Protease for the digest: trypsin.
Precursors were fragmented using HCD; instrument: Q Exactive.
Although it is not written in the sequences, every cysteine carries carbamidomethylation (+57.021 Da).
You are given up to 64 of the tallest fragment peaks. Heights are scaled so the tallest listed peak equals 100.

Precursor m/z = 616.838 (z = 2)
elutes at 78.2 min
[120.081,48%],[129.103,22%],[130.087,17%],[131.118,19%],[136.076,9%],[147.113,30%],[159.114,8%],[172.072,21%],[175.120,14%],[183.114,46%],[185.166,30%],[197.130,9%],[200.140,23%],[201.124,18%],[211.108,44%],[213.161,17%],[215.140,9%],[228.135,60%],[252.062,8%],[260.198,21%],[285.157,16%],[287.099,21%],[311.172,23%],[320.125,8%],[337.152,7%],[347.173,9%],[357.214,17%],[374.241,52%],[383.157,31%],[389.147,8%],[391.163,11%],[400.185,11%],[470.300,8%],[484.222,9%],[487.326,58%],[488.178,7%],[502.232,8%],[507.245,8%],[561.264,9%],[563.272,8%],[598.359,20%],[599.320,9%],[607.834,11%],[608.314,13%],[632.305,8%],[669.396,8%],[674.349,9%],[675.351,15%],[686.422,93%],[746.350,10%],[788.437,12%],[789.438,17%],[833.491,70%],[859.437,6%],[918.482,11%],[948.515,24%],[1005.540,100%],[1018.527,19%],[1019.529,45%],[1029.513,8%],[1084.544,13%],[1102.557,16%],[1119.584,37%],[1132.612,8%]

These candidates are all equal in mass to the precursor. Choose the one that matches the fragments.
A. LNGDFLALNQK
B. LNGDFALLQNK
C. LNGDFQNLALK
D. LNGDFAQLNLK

Option D, LNGDFAQLNLK.

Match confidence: very high
Fragment matches:
120.081  Imm-F
129.103  y1-18
130.087  y1-17
147.113  y1
172.072  int NG
200.140  a2
211.108  b2-17
228.135  b2
260.198  y2
285.157  b3
287.099  int NGD
320.125  int GDF
347.173  int FAQ
357.214  y3-17
374.241  y3
383.157  b4-17
391.163  int GDFA
400.185  b4
470.300  y4-17
487.326  y4
598.359  y5-17
607.834  precursor-18^2+
669.396  y6-17
686.422  y6
746.350  b7
833.491  y7
859.437  b8
948.515  y8
1005.540  y9
1102.557  y10-17
1119.584  y10